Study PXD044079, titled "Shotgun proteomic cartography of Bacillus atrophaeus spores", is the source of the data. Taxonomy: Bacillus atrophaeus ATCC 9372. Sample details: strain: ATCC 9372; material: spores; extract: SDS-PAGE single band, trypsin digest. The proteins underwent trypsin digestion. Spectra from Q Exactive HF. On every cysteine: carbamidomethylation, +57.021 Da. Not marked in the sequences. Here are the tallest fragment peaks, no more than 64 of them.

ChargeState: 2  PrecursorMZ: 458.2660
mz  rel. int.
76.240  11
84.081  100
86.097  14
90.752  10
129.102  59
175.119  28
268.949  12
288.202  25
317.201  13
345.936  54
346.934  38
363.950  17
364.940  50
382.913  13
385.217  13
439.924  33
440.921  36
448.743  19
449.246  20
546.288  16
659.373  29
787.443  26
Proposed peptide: KQIEEIR 99%
Calculated monoisotopic mass: 914.5185 Da | Precursor error: -1.2 ppm | Share of listed intensity explained: 35% | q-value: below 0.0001 | Source protein: Electron carrier protein (BATR1942_02915, A0ABN3Z7X8) | Protein's organism: Bacillus atrophaeus
Peak annotations: 84.081 (immonium K-NH3), 659.373 (y5), 175.119 (y1), 288.202 (y2), 546.288 (y4), 86.097 (immonium L/I), 385.217 (y6-H2O^2+)